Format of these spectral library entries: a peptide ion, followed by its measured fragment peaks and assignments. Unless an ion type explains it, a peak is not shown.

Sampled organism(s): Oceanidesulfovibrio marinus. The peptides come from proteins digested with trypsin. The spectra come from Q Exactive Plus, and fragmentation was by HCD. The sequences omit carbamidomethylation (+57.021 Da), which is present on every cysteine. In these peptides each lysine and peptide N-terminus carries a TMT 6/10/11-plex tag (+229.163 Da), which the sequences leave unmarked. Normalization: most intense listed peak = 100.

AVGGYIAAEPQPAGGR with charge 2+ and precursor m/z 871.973
112.09 3 immonium R-NH3; 136.08 3 immonium Y; 157.11 3 y1-H2O; 158.09 4 y1-NH3; 169.10 2 internal PA
175.12 22 y1; 226.12 15 internal PQ; 230.17 57 whole tag; 232.14 2 y2; 273.21 23 a1
278.11 2 internal GGY; 283.14 3 internal PAGG; 289.16 7 y3; 301.21 70 b1; 372.28 14 a2
394.21 4 internal PQPA; 400.27 60 b2; 440.22 19 y5-NH3; 451.23 2 internal PQPAG; 457.25 28 y5
457.30 16 b3; 514.32 16 b4; 649.39 9 a5; 665.34 9 y7-NH3; 677.38 31 b5
682.36 100 y7; 762.47 4 a6; 790.47 26 b6; 811.41 9 y8; 861.50 25 b7
862.97 11 precursor-H2O^2; 882.44 16 y9; 932.54 21 b8; 953.48 27 y10; 1033.59 6 a9
1061.58 58 b9; 1066.56 12 y11; 1229.62 5 y12; 1258.70 2 a11; 1286.68 17 b11
1343.67 30 y14; 1442.74 20 y15
Match confidence: 99%

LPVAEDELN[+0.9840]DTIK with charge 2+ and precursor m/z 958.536
169.13 4 internal PV-CO; 197.13 3 internal PV; 230.17 49 whole tag; 268.17 3 internal PVA; 315.26 35 a1
343.25 100 b1; 376.27 32 y1; 397.21 2 internal PVAE; 440.31 3 b2; 489.36 5 y2
511.38 2 a3; 512.23 3 internal PVAED; 539.37 9 b3; 590.41 34 y3; 610.41 6 b4
641.28 2 internal PVAEDE; 687.43 1 y4-H2O; 705.43 38 y4; 739.45 6 b5; 787.41 11 y12^2
803.44 1 y5-NH3; 820.46 24 y5; 854.48 13 b6; 933.54 8 y6; 949.53 8 precursor-H2O^2
955.53 1 a7; 983.52 7 b7; 1044.57 2 y7-H2O; 1062.59 9 y7; 1096.61 7 b8
1177.61 6 y8; 1211.63 15 b9; 1306.66 4 y9; 1326.66 9 b10; 1377.69 5 y10
1427.71 1 b11; 1540.80 2 b12; 1555.81 2 y12-H2O; 1573.81 27 y12
Match confidence: 99%